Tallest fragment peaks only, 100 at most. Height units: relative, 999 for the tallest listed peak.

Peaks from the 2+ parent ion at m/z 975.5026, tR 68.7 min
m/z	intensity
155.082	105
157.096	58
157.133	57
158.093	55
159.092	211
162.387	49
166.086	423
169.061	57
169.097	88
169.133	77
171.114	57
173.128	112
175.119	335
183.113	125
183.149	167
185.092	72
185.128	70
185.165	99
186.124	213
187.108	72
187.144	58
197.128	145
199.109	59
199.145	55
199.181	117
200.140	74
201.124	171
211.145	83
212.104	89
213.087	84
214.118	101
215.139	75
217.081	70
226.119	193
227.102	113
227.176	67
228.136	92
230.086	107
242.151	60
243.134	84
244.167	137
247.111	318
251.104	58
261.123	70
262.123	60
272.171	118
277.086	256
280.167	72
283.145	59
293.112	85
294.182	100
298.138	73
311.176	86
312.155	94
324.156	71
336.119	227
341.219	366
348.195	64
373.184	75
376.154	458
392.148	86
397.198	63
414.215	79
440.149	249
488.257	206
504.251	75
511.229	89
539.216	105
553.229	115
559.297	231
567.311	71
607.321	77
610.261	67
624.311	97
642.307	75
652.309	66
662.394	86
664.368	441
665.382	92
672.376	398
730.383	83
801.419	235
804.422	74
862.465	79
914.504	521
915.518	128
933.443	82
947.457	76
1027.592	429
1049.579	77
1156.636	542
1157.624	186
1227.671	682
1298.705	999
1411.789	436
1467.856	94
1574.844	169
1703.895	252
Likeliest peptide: VM[+15.9949]EYLAAEILELAGNAAR (99%)
Modifications: oxidation on M2
Elemental formula: C85H140N22O28S
Calculated monoisotopic mass: 1948.9928 Da
Share of listed intensity explained: 53%
Backbone bonds with an ion: 13 of 17
Neutral mass: 1948.991 Da
Termini: one end was not made by the enzyme
Stretches of unproven order: V1-M2, G14-A17
Labelled peaks: 175.12 -> y1; 488.26 -> y5; 559.30 -> y6; 672.38 -> y7; 801.42 -> y8; 914.50 -> y9; 1027.59 -> y10; 1156.64 -> y11; 1227.67 -> y12; 1298.71 -> y13; 1411.79 -> y14; 1574.84 -> y15; 1703.90 -> y16; 247.11 -> b2; 376.15 -> b3; 539.22 -> b4; 652.31 -> b5; 158.09 -> y1-17; 414.22 -> y4-17; 183.11 -> b2-64; 312.16 -> b3-64; 157.13 -> int LA-28; 185.13 -> int LA; 199.18 -> int IL-28; 215.14 -> int EI-28; 227.18 -> int IL; 242.15 -> int LAG; 243.13 -> int EI; 277.09 -> int M[+15.9949]E; 293.11 -> int EY; 440.15 -> int M[+15.9949]EY; 553.23 -> int M[+15.9949]EYL

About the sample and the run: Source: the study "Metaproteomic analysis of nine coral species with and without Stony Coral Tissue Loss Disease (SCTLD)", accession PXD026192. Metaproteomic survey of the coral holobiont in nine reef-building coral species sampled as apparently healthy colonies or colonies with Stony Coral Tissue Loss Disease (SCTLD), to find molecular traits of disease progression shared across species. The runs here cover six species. The sample: organism: Pseudodiploria strigosa; material: coral nubbin (tissue with skeleton). Proteins were proteolysed with trypsin. The spectra were recorded on Orbitrap Fusion Lumos.